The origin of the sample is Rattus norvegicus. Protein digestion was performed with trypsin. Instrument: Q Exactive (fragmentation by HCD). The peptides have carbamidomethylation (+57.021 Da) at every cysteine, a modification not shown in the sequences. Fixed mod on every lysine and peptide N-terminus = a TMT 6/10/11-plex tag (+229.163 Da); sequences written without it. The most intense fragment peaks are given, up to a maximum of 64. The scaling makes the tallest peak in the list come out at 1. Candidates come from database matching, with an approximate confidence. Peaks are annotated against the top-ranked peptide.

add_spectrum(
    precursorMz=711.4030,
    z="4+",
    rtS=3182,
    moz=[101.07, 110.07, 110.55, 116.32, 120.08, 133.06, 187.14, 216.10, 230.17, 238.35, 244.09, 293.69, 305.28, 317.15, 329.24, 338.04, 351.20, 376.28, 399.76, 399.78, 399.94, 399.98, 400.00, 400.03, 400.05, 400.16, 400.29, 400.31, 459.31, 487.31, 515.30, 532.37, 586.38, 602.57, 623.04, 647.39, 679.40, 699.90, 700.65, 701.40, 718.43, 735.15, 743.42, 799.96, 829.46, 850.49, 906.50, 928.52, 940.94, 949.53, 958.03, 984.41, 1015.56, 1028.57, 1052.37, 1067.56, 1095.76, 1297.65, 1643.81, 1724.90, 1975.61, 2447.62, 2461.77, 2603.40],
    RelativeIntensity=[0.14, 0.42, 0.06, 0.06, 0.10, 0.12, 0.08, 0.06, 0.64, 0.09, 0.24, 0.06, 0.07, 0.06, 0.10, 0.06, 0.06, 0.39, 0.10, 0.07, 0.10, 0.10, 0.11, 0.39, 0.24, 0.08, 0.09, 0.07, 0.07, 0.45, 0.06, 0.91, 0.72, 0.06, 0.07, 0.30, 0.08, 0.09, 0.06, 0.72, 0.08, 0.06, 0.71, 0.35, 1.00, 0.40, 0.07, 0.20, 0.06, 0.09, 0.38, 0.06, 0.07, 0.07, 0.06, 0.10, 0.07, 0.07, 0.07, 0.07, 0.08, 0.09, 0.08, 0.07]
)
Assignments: 376.28 (y1 +K), 532.37 (y3 +GV), 647.39 (y4 +N[Deamidated]), 1028.57 (y7 +PFH), 699.90 (y10^2 +LTR), 743.42 (y11^2 +S), 799.96 (y12^2 +I), 850.49 (y13^2 +T), 958.03 (y15^2 +SQ), 329.24 (b1 +V), 487.31 (b3 +SA), 586.38 (b4 +V), 701.40 (b5 +D), 829.46 (b6 +Q), 928.52 (b7 +V), 1015.56 (b8 +S), 459.31 (a3), 216.10 (internal SQ), 244.09 (internal DQ), 317.15 (internal SQT), 101.07 (imm(Q)), 110.07 (imm(H)), 120.08 (imm(F)), 230.17 (cleaved tag)
Candidates:
1. VSAVDQVSQTISLTRPFHN[Deamidated]GVK, probability 0.99
PTMs: deamidation on N19
Molecular formula: C120[13C]8H210N32[15N]2O38
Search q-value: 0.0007